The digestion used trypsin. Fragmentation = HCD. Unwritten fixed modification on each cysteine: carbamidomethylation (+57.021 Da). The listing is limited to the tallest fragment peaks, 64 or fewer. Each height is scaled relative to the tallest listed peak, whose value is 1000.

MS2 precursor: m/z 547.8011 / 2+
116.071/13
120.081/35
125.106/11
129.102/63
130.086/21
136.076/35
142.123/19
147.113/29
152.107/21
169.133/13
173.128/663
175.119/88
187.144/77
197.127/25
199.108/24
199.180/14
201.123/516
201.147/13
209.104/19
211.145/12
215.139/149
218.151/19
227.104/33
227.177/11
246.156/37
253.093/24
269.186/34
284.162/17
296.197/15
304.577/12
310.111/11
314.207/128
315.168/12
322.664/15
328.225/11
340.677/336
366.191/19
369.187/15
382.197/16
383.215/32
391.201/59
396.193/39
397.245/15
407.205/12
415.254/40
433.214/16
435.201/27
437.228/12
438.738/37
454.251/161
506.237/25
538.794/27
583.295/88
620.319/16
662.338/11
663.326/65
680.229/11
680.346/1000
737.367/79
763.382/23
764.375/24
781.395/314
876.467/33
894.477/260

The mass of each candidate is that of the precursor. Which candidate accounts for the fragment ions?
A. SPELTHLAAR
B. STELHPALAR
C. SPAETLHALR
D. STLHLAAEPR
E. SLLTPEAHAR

It's E: SLLTPEAHAR.

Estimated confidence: 0.99
Peaks accounted for: 680.346: y6, 173.128: a2, 201.123: b2, 340.677: y6(2+), 781.395: y7, 894.477: y8, 454.251: y4, 215.139: int(LT), 314.207: b3, 583.295: y5, 175.119: y1, 187.144: int(LT-CO), 663.326: y6-NH3, 391.201: y7(2+), 415.254: b4, 438.738: y8-H2O(2+), 246.156: y2, 227.104: int(PE), 876.467: y8-H2O, 383.215: y3, 538.794: parent-H2O(2+), 435.201: int(PEAH), 506.237: int(PEAHA), 197.127: int(LT-H2O), 199.108: int(TP), 764.375: y7-NH3, 763.382: y7-H2O, 366.191: y3-NH3, 209.104: int(AH), 382.197: y7-H2O(2+), 296.197: b3-H2O, 397.245: b4-H2O, 199.180: int(LL-CO), 437.228: y4-NH3, 328.225: int(LLT), 662.338: y6-H2O, 227.177: int(LL)